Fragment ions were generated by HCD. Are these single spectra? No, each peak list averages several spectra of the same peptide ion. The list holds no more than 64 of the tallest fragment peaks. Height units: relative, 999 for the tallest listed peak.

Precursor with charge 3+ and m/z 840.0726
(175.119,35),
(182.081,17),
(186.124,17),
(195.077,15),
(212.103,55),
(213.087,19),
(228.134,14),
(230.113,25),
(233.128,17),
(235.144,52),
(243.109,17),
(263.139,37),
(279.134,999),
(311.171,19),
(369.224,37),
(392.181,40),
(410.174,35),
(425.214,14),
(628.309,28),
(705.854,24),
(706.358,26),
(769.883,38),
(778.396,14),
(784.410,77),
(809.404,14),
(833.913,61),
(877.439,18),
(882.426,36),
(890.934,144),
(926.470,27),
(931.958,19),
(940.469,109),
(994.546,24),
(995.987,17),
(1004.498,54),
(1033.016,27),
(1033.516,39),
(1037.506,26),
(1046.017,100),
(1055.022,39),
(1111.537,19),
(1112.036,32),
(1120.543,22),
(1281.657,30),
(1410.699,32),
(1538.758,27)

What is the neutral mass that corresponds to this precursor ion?
(m/z − 1.00728) × 3 = 2517.196 Da.

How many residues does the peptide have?
It has 21 residues.

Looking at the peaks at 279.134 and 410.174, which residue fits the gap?
The residue matching the gap of 131.040 is methionine (M), residue mass 131.040.

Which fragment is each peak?
182.081: y1 | 212.103: int. QT-H2O | 228.134: int. VQ | 230.113: int. QT | 235.144: a2 | 243.109: int. QN | 263.139: b2 | 279.134: y2 | 392.181: b3 | 410.174: y3 | 628.309: b5 | 705.854: b12(2+) | 706.358: b12(2+) M+1 | 769.883: b13(2+) | 784.410: b6 | 833.913: b14(2+) | 882.426: b15-NH3(2+) | 890.934: b15(2+) | 931.958: b16-NH3(2+) | 940.469: b16(2+) | 994.546: b8 | 995.987: b17-NH3(2+) | 1004.498: b17(2+) | 1046.017: b18-H2O(2+) | 1055.022: b18(2+) | 1111.537: b19-H2O(2+) | 1112.036: b19-NH3(2+) | 1120.543: b19(2+) | 1281.657: b11 | 1410.699: b12 | 1538.758: b13

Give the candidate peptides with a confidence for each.
YVEVHRPLSAEEQQNVQTMPY, probability 0.99